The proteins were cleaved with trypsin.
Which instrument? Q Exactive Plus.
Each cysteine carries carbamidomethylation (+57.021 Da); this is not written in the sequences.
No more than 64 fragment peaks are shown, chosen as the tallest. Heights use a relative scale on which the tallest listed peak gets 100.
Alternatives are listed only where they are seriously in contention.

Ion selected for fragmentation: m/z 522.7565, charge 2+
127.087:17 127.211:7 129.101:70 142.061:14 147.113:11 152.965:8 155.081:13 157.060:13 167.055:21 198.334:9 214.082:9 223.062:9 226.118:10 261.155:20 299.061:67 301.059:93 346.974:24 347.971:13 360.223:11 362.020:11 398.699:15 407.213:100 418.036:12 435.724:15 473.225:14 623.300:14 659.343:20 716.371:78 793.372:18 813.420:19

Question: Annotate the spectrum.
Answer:
127.087: int GP-CO
129.101: y1-H2O
147.113: y1
155.081: int GP
157.060: b2-H2O
214.082: b3-H2O
261.155: y2
360.223: y3
398.699: y8-NH3²⁺
407.213: y8²⁺
435.724: y9²⁺
659.343: y6
716.371: y7
813.420: y8

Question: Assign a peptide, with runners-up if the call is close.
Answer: SSGPGGQNVNK
Conf.: very strong, 99%
Close rivals: none

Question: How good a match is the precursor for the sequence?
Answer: The deviation from the calculated m/z of 522.7571 is -1.1 ppm.

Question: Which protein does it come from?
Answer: Large ribosomal subunit protein mL62 (MRPL58, Q14197), residues 84 to 94.

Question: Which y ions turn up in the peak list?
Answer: y1, y2, y3, y6, y7, y8 and y9.

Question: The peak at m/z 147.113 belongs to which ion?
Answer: m/z 147.113, ion y1, the last residue (K), charge 1+.